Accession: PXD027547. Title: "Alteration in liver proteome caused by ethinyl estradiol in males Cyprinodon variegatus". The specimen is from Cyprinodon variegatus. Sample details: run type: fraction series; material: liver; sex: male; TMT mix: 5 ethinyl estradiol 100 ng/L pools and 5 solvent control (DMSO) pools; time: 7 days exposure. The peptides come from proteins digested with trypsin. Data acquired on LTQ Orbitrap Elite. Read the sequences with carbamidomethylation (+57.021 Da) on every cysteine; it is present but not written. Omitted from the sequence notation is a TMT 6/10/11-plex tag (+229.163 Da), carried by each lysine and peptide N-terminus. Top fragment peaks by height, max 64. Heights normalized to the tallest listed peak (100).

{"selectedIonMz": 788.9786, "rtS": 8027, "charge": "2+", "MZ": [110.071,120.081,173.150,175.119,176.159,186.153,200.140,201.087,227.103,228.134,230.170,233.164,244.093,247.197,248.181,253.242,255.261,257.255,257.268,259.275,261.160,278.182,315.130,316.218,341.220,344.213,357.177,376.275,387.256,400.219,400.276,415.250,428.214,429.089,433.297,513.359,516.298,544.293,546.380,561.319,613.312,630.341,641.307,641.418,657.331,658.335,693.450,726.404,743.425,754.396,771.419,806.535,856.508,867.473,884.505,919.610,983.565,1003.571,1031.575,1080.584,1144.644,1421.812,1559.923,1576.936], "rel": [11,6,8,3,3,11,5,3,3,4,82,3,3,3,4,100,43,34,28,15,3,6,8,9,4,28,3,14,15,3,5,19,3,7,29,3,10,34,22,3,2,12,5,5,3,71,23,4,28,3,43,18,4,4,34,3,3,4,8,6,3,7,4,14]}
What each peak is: 376.275 y1; 433.297 y2; 546.380 y3; 693.450 y4; 806.535 y5; 919.610 y6; 344.213 b1; 415.250 b2; 544.293 b3; 658.335 b4; 771.419 b5; 884.505 b6; 1031.575 b7; 641.307 b4-NH3; 754.396 b5-NH3; 867.473 b6-NH3; 316.218 a1; 387.256 a2; 516.298 a3; 630.341 a4; 743.425 a5; 856.508 a6; 1003.571 a7; 1576.936 precursor; 200.140 int(NI-CO); 201.087 int(AE); 228.134 int(NI); 233.164 int(LF-CO); 244.093 int(EN); 261.160 int(LF); 315.130 int(AEN); 341.220 int(NIL); 357.177 int(ENI); 428.214 int(AENI); 120.081 Imm-F; 230.170 intact tag
Peptide matches:
1. NAENILFIGK	0.50
2. NAENLLFIGK	0.50
Mass alone cannot separate the I and L versions.
Neutral mass: 1575.943 Da